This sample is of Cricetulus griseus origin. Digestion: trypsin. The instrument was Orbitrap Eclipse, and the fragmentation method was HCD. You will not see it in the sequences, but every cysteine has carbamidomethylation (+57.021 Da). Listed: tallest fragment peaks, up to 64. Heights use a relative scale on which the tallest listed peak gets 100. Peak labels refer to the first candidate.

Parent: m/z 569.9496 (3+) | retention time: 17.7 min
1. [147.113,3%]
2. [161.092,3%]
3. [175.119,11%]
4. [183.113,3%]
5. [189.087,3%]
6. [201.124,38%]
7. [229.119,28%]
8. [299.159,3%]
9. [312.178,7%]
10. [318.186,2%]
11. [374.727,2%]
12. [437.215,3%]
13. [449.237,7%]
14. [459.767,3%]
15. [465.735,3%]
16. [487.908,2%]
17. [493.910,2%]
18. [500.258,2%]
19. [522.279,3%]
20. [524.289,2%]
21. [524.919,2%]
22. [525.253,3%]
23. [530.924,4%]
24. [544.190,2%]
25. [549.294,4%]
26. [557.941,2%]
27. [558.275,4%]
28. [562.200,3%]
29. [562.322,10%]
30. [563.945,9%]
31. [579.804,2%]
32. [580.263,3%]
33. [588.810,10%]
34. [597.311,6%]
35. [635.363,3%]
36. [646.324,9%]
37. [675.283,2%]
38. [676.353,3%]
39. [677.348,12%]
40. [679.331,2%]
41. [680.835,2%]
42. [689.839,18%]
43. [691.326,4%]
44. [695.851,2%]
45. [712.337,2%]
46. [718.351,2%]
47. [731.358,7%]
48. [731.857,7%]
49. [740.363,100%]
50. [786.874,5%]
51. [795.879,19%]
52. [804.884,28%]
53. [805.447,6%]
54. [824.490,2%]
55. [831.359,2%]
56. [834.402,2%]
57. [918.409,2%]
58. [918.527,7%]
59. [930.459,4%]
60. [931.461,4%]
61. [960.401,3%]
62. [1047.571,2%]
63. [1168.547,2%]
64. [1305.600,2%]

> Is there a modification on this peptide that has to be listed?
No modifications to list.

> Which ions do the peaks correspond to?
y12²⁺ 740.363
a2 201.124
y13²⁺ 804.884
b2 229.119
y13-H2O²⁺ 795.879
y11²⁺ 689.839
y5 677.348
y1 175.119
y4 562.322
y9²⁺ 588.810
p-H2O³⁺ 563.945
y10²⁺ 646.324
y3 449.237
y7 918.527
y12-NH3²⁺ 731.857
y2 312.178
y12-H2O²⁺ 731.358
y6 805.447
internal TS 189.087
y7²⁺ 459.767
internal TS-CO 161.092
y9-H2O²⁺ 579.804
y8²⁺ 524.289
y8 1047.571
y11-H2O²⁺ 680.835
y12³⁺ 493.910

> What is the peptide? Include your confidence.
VETSDEEIKDLHHR
Certainty: 99%